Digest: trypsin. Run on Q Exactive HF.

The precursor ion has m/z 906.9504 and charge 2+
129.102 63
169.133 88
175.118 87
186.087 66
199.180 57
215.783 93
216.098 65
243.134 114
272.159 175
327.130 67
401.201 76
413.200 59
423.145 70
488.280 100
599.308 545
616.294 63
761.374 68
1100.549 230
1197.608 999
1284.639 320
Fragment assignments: [(175.12, "y1"), (488.28, "y4"), (761.37, "y7"), (1100.55, "y10"), (1197.61, "y11"), (599.31, "y11++"), (1284.64, "y12"), (272.16, "b3"), (401.20, "b4"), (616.29, "b6"), (216.10, "internal-QS"), (243.13, "internal-LE")]
Candidates:
1) SALEQSPPELASDIAER - 99%
Modified residues: none
Elemental formula: C76H125N21O30
Theoretical neutral mass: 1811.8901 Da
Precursor error: -2.1 ppm
Cleavages seen: 8 of 16
Measured neutral mass: 1811.886 Da
Residues the ladder does not order: S1-L3, P8-L10, A11-D13, I14-E16